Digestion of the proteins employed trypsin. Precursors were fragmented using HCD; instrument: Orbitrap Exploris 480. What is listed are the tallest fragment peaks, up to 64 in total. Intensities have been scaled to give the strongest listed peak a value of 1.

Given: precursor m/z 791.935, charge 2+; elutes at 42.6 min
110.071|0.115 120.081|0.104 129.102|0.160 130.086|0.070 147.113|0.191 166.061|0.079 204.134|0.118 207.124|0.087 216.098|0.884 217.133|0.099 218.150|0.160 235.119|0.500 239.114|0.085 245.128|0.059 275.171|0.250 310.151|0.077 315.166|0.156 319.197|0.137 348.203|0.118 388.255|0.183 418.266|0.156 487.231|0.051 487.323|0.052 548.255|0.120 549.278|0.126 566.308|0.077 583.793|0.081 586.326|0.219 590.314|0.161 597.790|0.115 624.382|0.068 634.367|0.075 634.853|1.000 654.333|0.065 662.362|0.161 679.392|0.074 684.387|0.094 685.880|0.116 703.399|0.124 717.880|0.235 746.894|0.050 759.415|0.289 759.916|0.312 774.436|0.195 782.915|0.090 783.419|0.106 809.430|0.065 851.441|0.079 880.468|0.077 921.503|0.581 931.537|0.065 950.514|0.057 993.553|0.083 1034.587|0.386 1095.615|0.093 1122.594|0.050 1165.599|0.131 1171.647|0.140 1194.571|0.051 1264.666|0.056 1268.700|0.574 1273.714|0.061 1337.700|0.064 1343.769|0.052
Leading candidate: TNVPHIFAIGDVTAK
Posterior probability: 99%
Formula: C72H115N19O21
Calculated mass: 1581.8515 Da
Bond coverage: 12 of 14
Measured neutral mass: 1581.855 Da
Peak annotations: 147.113 = y1, 218.150 = y2, 319.197 = y3, 418.266 = y4, 590.314 = y6, 703.399 = y7, 774.436 = y8, 921.503 = y9, 1034.587 = y10, 1171.647 = y11, 586.326 = y11 2+, 1268.700 = y12, 634.853 = y12 2+, 684.387 = y13 2+, 216.098 = b2, 315.166 = b3, 549.278 = b5, 662.362 = b6, 809.430 = b7, 880.468 = b8, 993.553 = b9, 1165.599 = b11, 1264.666 = b12, 129.102 = y1-H2O, 130.086 = y1-NH3, 634.367 = a6, 783.419 = precursor-NH3 2+, 207.124 = internal PH-CO, 235.119 = internal PH, 348.203 = internal PHI, 566.308 = internal PHIFA, 679.392 = internal PHIFAI, 110.071 = immonium H, 120.081 = immonium F